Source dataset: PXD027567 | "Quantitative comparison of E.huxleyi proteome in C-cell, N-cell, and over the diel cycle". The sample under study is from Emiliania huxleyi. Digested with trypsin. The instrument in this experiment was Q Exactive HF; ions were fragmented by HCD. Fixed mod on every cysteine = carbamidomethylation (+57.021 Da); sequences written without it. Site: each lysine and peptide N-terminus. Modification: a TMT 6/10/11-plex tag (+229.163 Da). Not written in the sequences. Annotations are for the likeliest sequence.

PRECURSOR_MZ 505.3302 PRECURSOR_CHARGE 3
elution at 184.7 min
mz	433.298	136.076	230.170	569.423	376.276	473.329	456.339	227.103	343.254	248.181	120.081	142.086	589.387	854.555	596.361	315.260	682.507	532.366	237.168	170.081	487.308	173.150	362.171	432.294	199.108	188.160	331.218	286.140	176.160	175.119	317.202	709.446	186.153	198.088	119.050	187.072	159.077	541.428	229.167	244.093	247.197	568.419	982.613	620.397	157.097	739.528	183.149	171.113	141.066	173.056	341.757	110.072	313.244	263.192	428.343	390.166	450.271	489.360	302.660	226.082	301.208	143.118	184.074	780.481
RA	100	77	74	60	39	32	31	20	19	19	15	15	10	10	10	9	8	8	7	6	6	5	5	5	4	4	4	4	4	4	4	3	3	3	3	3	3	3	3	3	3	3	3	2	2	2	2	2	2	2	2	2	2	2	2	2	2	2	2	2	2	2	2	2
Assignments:
m/z 376.276: y1
m/z 433.298: y2
m/z 532.366: y3
m/z 589.387: y4
m/z 343.254: b1
m/z 456.339: b2
m/z 569.423: b3
m/z 682.507: b4
m/z 739.528: b5
m/z 854.555: b6
m/z 982.613: b8
m/z 315.260: a1
m/z 428.343: a2
m/z 541.428: a3
m/z 143.118: int(IG-CO)
m/z 157.097: int(GV)
m/z 159.077: int(DA-CO)
m/z 171.113: int(IG)
m/z 173.056: int(GD)
m/z 187.072: int(DA)
m/z 244.093: int(GDA)
m/z 286.140: int(IGD)
m/z 230.170: cleaved tag
First choice: ILLIGDAGVGK
ID confidence: high
PTMs: only the fixed ones
Chemical formula: C64[13C]8H126N14[15N]2O18
Precursor mass error: +2.8 ppm
Cleavages seen: 10 of 10
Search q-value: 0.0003
Measured neutral mass: 1512.969 Da
Residues whose order the peaks leave open: none